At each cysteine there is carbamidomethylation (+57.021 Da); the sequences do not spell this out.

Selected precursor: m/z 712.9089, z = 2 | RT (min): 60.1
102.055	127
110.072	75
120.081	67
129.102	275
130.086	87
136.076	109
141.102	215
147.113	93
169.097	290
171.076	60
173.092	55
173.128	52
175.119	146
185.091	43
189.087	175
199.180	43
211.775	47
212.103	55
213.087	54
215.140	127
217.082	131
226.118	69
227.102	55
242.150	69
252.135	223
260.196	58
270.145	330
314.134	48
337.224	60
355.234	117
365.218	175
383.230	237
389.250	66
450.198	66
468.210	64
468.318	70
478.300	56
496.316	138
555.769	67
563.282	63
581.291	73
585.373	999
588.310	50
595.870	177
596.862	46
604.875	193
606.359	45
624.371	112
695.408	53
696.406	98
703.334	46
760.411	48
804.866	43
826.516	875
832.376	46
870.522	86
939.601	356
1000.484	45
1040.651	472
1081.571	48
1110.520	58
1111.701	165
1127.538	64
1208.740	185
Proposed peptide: SEPATLLQPVTIR [0.99]
Modifications: none
Monoisotopic mass: 1423.8035 Da
Backbone bonds with an ion: 8 of 12
Neutral mass: 1423.803 Da
Assigned peaks: 585.373 y_5, 826.516 y_7, 1040.651 y_9, 939.601 y_8, 270.145 int. PAT, 169.097 int. PA, 383.230 int. PATL, 252.135 int. PAT-H2O, 141.102 int. PA-CO, 604.875 y_11^2+, 1208.740 y_11, 595.870 y_11-H2O^2+, 189.087 a_2, 1111.701 y_10, 175.119 y_1, 496.316 int. PATLL, 217.082 b_2, 102.055 imm. E, 215.140 int. TL, 355.234 int. LLQ, 624.371 int. PATLLQ, 696.406 y_6-NH3, 581.291 b_6-H2O, 242.150 int. LQ, 226.118 int. QP, 389.250 y_3, 468.210 b_5-H2O, 173.092 int. AT, 227.102 int. EP, 314.134 b_3

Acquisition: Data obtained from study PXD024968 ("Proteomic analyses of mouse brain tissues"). Derived from Mus musculus. The study examines brain proteome changes in a creatine transporter (Slc6a8) knockout mouse model of creatine transporter deficiency and the effect of intranasal dodecyl creatine ester treatment. Label-free proteomics was done on cortex, hippocampus, cerebellum, brain stem and muscle from wild-type, vehicle-treated knockout and treated knockout mice (8 per group). This run set holds vehicle-treated knockout and wild-type mice. Proteins were proteolysed with trypsin. Recorded with HCD fragmentation (instrument: Q Exactive HF).